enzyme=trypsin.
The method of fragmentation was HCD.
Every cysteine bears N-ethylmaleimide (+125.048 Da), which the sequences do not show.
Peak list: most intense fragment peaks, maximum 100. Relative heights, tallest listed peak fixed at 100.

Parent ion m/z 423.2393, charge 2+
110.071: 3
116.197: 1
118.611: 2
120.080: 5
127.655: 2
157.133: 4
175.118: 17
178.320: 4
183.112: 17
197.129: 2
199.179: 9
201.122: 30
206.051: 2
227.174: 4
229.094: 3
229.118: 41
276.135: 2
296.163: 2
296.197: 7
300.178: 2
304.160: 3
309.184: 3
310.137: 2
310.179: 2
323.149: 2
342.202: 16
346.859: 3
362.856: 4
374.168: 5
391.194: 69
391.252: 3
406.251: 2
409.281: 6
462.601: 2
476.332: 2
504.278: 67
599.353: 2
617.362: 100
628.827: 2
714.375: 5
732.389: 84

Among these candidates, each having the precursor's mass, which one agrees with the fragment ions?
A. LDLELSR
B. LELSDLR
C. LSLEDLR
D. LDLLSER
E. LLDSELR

Candidate D, LDLLSER. Series b and y, matched ions: 7 for A, 2 for B, 3 for C, 9 for D and 5 for E.

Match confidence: very high, 99%
Labelled peaks: [(617.362, "y5"), (732.389, "y6"), (391.194, "y3"), (504.278, "y4"), (229.118, "b2"), (201.122, "a2"), (175.118, "y1"), (342.202, "b3"), (199.179, "int. LL-CO"), (374.168, "y3-NH3"), (714.375, "y6-H2O"), (227.174, "int. LL"), (304.160, "y2"), (309.184, "y5(2+)"), (300.178, "y5-H2O(2+)"), (599.353, "y5-H2O")]